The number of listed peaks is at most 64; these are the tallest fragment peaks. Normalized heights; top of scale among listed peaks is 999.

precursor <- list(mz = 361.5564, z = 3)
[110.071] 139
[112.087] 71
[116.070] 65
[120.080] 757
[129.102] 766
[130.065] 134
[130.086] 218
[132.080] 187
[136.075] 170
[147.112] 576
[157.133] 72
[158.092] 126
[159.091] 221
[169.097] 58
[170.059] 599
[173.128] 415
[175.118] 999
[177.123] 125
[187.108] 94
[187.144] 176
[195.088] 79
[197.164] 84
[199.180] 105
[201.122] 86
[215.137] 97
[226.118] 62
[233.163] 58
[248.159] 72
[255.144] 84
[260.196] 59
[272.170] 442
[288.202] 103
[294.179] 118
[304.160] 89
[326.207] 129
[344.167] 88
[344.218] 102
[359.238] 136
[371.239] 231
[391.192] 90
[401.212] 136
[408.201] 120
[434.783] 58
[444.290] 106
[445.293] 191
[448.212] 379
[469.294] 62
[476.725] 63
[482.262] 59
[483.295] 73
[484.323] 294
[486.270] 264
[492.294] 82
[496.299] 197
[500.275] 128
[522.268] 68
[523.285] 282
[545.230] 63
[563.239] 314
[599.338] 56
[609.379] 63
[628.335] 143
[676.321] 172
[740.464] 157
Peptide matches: {"TN[+0.9840]LIGVIVPR": "98%"}
Modifications: deamidation on N2
Formula: C49H87N13O14
Calculated mass: 1081.6495 Da
Mass error: -2.0 ppm
Backbone bonds with an ion: 5 of 9
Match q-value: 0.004
Protein match: Sucrose operon repressor ScrR, putative (VC_A0654, Q9KLT7)
Residues: 59-68
Assigned peaks:
175.12,y1+
272.17,y2+
371.24,y3+
484.32,y4+
500.28,b5+
599.34,b6+
158.09,y1-NH3+
255.14,y2-NH3+
482.26,b5-H2O+
112.09,imm R-NH3

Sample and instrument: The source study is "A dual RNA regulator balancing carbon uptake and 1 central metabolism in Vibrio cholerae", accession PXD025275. Species sampled: Vibrio cholerae O1 biovar El Tor str. N16961. Recorded for this sample: material: cell lysate immunoprecipitate; genotype: wild type with SPA-tagged vcdP over-expression plasmid; treatment: anti-FLAG pull-down; medium: LB; time: mid-log phase. Protease for the digest: trypsin. Fragmentation by HCD; spectra measured on Q Exactive Plus.